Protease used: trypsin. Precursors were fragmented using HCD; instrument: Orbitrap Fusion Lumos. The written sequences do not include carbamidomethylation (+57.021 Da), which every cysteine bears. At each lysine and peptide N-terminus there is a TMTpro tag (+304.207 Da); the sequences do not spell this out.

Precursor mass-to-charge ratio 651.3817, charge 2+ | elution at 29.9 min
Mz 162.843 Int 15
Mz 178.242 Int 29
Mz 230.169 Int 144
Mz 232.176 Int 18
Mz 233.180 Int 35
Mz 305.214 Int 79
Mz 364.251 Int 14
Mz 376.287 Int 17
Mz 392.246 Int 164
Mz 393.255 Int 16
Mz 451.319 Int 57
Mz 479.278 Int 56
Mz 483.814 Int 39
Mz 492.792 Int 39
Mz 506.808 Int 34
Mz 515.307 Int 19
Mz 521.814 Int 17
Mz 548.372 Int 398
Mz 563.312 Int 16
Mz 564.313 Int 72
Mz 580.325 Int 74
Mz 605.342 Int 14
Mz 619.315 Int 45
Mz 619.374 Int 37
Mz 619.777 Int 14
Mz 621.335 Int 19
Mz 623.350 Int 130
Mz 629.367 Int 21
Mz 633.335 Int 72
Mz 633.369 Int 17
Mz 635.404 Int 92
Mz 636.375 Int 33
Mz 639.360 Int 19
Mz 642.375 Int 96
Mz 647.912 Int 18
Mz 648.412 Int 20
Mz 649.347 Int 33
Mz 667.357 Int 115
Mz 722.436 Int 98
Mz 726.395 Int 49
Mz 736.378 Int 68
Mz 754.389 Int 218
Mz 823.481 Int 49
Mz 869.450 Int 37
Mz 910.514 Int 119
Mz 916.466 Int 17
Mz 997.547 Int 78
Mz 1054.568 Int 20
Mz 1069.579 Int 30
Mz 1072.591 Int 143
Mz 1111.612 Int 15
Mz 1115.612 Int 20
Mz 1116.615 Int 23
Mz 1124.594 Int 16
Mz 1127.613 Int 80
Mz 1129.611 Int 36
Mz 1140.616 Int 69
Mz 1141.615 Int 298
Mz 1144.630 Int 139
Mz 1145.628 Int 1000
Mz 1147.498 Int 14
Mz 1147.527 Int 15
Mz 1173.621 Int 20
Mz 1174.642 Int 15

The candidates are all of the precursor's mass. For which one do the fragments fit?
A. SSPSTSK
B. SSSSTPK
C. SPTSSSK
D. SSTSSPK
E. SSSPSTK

D. b and y ions that find a matching peak: 5 for A, 7 for B, 3 for C, 11 for D and 5 for E.

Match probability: 99%
Labelled peaks:
intact tag: 305.214
a(1): 364.251
b(1): 392.246
y(1): 451.319
b(2): 479.278
y(2): 548.372
b(3): 580.325
y(3): 635.404
a(4): 639.360
p-H2O++: 642.375
b(4)-H2O: 649.347
b(4): 667.357
y(4): 722.436
a(5): 726.395
b(5)-H2O: 736.378
b(5): 754.389
y(5): 823.481
y(6): 910.514